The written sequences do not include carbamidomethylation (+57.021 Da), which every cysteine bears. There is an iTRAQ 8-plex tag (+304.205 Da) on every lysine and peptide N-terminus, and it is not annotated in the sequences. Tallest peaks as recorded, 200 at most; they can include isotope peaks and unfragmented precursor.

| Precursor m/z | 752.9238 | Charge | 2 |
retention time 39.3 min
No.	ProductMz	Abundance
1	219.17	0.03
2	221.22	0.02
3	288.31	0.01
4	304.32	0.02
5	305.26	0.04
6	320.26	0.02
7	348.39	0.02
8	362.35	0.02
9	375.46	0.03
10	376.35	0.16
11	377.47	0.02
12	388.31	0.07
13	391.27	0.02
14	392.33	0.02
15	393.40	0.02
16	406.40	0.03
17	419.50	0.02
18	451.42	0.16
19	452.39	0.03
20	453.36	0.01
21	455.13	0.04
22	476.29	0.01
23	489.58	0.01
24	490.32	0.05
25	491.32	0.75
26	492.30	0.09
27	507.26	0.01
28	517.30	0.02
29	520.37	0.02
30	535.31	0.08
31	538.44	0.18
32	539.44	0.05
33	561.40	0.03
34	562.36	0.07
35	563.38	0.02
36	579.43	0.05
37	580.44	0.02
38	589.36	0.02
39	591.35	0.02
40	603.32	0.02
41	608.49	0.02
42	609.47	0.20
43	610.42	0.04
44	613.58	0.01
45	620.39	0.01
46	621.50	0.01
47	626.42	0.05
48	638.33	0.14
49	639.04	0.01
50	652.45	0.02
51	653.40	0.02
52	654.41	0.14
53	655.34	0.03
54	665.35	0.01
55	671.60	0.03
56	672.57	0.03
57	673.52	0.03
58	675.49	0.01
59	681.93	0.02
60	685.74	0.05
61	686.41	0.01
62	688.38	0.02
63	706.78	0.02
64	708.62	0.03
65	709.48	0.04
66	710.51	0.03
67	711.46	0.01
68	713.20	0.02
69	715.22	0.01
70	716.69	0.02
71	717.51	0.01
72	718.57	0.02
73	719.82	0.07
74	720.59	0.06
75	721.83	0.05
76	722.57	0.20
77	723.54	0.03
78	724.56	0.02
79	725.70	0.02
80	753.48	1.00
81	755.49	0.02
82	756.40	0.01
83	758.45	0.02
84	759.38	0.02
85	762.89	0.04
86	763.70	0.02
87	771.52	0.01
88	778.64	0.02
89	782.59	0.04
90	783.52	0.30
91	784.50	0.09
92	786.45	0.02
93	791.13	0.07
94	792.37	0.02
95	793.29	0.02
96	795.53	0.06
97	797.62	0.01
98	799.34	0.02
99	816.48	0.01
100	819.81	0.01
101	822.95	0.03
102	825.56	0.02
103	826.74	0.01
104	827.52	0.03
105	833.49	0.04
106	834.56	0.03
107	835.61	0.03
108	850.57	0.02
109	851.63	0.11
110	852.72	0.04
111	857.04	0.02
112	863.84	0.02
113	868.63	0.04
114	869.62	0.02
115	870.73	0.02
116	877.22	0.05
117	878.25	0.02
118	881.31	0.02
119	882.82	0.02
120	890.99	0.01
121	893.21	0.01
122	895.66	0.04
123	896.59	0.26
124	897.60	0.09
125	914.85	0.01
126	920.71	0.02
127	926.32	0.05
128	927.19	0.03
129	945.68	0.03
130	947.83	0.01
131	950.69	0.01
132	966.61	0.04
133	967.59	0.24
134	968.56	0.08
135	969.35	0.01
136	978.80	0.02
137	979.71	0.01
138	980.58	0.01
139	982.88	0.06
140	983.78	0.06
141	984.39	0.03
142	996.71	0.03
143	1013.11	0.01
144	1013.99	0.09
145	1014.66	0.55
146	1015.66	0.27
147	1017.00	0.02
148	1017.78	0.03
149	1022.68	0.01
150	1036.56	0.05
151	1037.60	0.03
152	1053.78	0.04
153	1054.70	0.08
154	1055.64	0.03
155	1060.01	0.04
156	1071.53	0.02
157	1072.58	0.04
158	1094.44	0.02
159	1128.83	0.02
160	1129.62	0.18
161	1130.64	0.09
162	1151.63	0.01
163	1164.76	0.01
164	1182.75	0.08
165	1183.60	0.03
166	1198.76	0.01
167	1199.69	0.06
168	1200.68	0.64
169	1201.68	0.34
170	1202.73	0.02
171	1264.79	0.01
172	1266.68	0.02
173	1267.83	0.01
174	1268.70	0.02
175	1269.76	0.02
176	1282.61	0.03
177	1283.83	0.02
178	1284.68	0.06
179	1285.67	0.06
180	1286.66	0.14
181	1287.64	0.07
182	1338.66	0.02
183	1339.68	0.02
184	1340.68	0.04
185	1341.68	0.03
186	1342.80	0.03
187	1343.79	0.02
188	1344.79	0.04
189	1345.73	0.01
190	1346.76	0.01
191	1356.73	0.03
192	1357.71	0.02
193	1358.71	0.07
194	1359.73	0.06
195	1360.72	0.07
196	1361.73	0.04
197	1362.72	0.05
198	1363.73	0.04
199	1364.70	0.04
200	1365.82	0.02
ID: ADYEIASK
P(correct): 99%
Modified residues: only the fixed ones
Explained intensity: 40%
Bond coverage: 7 of 7
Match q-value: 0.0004
Observed mass: 1503.833 Da
Residues whose order the peaks leave open: none
Marked peaks:
348.39,a1
376.35,b1
377.47,b1 iso1
451.42,y1
452.39,y1 iso1
491.32,b2
492.30,b2 iso1
538.44,y2
539.44,y2 iso1
609.47,y3
610.42,y3 iso1
626.42,a3
654.41,b3
655.34,b3 iso1
722.57,y4
723.54,y4 iso1
783.52,b4
784.50,b4 iso1
851.63,y5
852.72,y5 iso1
896.59,b5
897.60,b5 iso1
967.59,b6
968.56,b6 iso1
1014.66,y6
1015.66,y6 iso1
1054.70,b7
1055.64,b7 iso1
1129.62,y7
1130.64,y7 iso1

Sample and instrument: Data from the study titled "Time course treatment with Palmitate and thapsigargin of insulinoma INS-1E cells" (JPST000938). Species: Rattus rattus. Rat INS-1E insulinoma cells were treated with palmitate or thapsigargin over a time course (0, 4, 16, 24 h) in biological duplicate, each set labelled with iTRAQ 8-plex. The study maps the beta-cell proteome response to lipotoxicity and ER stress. The sample: material: INS-1E insulinoma cells; strain: INS-1E. Protease: trypsin. How were the spectra acquired? On LTQ Orbitrap Velos, using CID. Expect fragment mass errors of up to 0.5 m/z.